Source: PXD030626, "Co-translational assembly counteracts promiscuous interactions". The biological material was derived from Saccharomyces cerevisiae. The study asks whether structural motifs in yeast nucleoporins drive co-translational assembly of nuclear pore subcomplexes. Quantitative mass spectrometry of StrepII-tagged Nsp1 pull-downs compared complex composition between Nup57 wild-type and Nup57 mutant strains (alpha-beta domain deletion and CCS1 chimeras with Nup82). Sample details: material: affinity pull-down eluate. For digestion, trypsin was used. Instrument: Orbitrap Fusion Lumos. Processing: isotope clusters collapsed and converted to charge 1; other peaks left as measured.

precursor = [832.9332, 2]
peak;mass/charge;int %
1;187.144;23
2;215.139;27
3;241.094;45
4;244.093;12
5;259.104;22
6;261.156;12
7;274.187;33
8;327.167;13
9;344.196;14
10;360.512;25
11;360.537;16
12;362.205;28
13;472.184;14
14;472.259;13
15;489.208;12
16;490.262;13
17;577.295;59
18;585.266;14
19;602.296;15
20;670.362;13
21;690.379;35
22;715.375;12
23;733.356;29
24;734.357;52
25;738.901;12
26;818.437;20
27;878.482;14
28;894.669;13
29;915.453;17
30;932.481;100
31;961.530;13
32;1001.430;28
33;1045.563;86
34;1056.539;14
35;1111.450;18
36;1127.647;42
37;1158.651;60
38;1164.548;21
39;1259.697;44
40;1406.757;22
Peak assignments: y(2) +NK 261.156; y(3) +T 362.205; y(4) +Q 490.262; y(5) +S 577.295; y(6) +L 690.379; y(7) +Q 818.437; y(8) +N 932.481; y(9) +L 1045.563; y(10) +L 1158.651; y(11) +T 1259.697; y(12) +F 1406.757; b(3) +NGS 259.104; y(3)-H2O 344.196; y(8)-NH3 915.453; b(3)-H2O 241.094; b(5)-H2O 489.208; b(6)-H2O 602.296; b(7)-H2O 715.375; internal-TL-CO 187.144; internal-TL 215.139
Proposed sequence: NGSFTLLNQLSQTNK (near certain)
Modified residues: none | Molecular formula: C71H117N21O25 | Intensity explained: 62% | Bonds covered: 11 of 14 | Order taken from the database: N1-S3, N14-K15